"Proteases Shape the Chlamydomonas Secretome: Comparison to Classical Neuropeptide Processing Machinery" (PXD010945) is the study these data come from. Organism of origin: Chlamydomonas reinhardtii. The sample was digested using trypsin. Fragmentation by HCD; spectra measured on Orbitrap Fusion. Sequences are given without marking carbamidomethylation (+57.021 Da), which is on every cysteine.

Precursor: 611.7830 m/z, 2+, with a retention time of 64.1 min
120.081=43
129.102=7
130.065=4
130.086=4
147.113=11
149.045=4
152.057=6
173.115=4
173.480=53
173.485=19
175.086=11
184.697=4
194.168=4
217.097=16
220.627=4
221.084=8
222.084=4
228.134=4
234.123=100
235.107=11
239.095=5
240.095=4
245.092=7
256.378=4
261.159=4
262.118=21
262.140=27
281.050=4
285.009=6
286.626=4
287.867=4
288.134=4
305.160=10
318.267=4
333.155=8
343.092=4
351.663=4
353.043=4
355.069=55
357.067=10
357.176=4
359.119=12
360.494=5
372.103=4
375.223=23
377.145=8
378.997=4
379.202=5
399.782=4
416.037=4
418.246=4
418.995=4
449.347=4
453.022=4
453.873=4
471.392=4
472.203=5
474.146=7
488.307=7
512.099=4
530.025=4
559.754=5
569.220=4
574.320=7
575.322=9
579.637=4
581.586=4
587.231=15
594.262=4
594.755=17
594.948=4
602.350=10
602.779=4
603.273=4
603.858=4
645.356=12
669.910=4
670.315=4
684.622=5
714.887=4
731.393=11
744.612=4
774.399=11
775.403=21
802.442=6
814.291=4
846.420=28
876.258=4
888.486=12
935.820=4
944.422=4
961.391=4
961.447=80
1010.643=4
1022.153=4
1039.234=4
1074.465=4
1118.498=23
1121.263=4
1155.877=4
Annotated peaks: y1 147.11, y2 262.14, y3 375.22, y4 488.31, y5 602.35, y6 731.39, y7 846.42, y8 961.45, b2 262.12, b3 377.15, y1-H2O 129.10, y1-NH3 130.09, y8-NH3 944.42, b2-NH3 245.09, a2 234.12, precursor-H2O^2+ 602.78, precursor-NH3^2+ 603.27, internal ENL 357.18, internal DEN 359.12, internal DENL 472.20, internal DDEN 474.15, imm F 120.08
Putative peptide: NFDDENLIDK, 99%
PTMs: none
Calculated monoisotopic mass: 1221.5513 Da
Intensity explained: 43%
Cleavages seen: 8 of 9
Protein's organism: Chlamydomonas reinhardtii
Residues the ladder does not order: N1-F2
Probable co-eluting peptide: GGAFLEAPVSGSK, 2+, precursor 610.32. Ions: b4 333.16, y6 574.32, y7 645.36, y8 774.40